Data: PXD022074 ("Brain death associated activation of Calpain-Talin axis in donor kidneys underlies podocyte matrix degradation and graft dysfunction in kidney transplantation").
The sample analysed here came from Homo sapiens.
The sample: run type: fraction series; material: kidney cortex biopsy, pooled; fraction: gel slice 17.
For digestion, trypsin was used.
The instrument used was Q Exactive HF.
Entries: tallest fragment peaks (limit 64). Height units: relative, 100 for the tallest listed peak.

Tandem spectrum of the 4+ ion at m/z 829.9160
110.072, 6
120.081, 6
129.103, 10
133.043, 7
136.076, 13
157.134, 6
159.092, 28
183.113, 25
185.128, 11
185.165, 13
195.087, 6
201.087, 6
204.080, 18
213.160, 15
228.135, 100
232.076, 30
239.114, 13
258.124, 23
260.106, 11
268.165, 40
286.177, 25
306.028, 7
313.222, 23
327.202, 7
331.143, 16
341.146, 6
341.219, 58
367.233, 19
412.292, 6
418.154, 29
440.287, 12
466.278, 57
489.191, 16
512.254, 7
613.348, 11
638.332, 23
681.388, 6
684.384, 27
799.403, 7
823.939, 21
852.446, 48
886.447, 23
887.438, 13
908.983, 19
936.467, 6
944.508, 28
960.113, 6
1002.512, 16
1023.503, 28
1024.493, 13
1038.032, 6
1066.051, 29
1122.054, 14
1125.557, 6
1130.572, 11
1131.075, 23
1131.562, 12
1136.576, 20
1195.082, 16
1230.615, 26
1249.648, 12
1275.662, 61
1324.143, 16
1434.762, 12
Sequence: GAVLVC(+57.02)AWAEEGADALGPDGKLLHSDAFPPPR (firm)
Modifications: carbamidomethylation on C6; Molecular formula: C148H226N40O45S; Calculated monoisotopic mass: 3315.6346 Da; Explained intensity: 73%; Backbone bonds with an ion: 18 of 31; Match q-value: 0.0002; Source protein: Ketohexokinase (KHK, P50053); Residues: 218-249; Taxon: Homo sapiens; Measured neutral mass: 3315.635 Da; Residues whose order the peaks leave open: G1-V3, C6-W8, G12-D14, P18-L22, P29-R32
Fragment matches: {"110.072": "imm. H", "120.081": "imm. F", "133.043": "imm. C(cam)", "157.134": "int(AL-28)", "159.092": "imm. W", "185.128": "int(AL)", "185.165": "int(VL-28)", "201.087": "int(AE)", "204.080": "int(C(+57.02)A-28)", "213.160": "int(VL)", "228.135": "b3", "232.076": "int(C(+57.02)A)", "258.124": "int(AW)", "260.106": "int(VC(+57.02))", "268.165": "int(LGP)", "313.222": "a4", "331.143": "int(VC(+57.02)A)", "341.219": "b4", "412.292": "a5", "418.154": "int(C(+57.02)AW)", "440.287": "b5", "466.278": "y4", "489.191": "int(C(+57.02)AWA)", "512.254": "y9^2", "613.348": "y5", "684.384": "y6", "799.403": "y7", "823.939": "y15^2", "852.446": "y16^2", "886.447": "y8", "908.983": "y17^2", "944.508": "y18^2", "1023.503": "y9", "1066.051": "y21^2", "1122.054": "y22-17^2", "1130.572": "y22^2", "1131.075": "y22^2 13C", "1136.576": "y10", "1195.082": "y23^2", "1230.615": "y24^2"}